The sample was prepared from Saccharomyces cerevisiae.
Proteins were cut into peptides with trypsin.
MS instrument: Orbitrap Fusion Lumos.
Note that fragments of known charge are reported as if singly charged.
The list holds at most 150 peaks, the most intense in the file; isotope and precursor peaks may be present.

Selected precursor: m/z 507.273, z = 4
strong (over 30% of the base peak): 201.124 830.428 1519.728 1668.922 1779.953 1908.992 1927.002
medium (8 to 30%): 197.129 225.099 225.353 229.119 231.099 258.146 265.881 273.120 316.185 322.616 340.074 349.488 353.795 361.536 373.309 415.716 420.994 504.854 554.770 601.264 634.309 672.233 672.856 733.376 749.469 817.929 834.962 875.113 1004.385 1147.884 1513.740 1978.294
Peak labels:
197.129  internal PV
201.124  a2
229.119  b2
231.099  internal TE
258.146  y2-H2O
415.716  y7 2+
634.309  y5
672.856  y11 2+
733.376  y6
830.428  y7
834.962  y14 2+
1668.922  y14
1779.953  y15-H2O
1908.992  y16-H2O
1927.002  y16
Shortlist: {"VEEPVKKEEKPVQTEEK": "fairly confident, 90%"}
Molecular formula: C88H148N22O32
Calculated mass: 2025.0630 Da
Intensity explained: 61%
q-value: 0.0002
Protein's organism: Saccharomyces cerevisiae
Measured neutral mass: 2025.063 Da
Residues the ladder does not order: P4-K6, K7-K10, Q13-K17